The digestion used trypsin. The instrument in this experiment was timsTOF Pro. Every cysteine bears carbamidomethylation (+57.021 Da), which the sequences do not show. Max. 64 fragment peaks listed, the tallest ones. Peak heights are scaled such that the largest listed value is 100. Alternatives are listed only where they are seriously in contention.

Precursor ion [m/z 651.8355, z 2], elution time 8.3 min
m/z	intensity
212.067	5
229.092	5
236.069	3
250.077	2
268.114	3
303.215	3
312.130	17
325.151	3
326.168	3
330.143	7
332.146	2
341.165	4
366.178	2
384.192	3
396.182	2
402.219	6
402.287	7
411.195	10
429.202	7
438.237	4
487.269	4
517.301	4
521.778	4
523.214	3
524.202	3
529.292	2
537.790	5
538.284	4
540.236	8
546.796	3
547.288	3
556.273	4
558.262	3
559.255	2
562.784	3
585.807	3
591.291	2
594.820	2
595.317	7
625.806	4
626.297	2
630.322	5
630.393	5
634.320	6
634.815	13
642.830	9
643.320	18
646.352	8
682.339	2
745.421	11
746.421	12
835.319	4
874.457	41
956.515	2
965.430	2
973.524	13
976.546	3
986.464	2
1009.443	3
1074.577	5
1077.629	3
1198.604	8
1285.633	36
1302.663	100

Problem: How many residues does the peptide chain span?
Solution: Number of residues: 11.

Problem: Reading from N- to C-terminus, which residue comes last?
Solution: Arginine, i.e. R.

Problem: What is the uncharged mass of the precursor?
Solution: 1301.656 Da = 2 × (m/z − 1.00728).

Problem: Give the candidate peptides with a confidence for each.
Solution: NNTVEVEDVKR
ID confidence: 99%

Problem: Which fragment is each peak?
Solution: 1302.663 p+, 874.457 y7+, 643.320 p-NH3++, 312.130 b3-H2O+, 973.524 y8+, 745.421 y6+, 411.195 b4-H2O+, 642.830 p-H2O++, 540.236 b5-H2O+, 646.352 y5+, 330.143 b3+, 429.202 b4+, 402.287 y3+, 212.067 b2-NH3+, 229.092 b2+, 537.790 y9++, 1074.577 y9+, 517.301 y4+, 487.269 y8++, 556.273 b10-NH3++, 558.262 b5+, 303.215 y2+, 585.807 y10-H2O++, 594.820 y10++, 956.515 y8-NH3+

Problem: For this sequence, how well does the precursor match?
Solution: Theoretical m/z = 651.8360, thus error = -0.8 ppm.

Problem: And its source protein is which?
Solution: RuvB-like protein 2 (RVB2, Q12464), residues 415 to 425.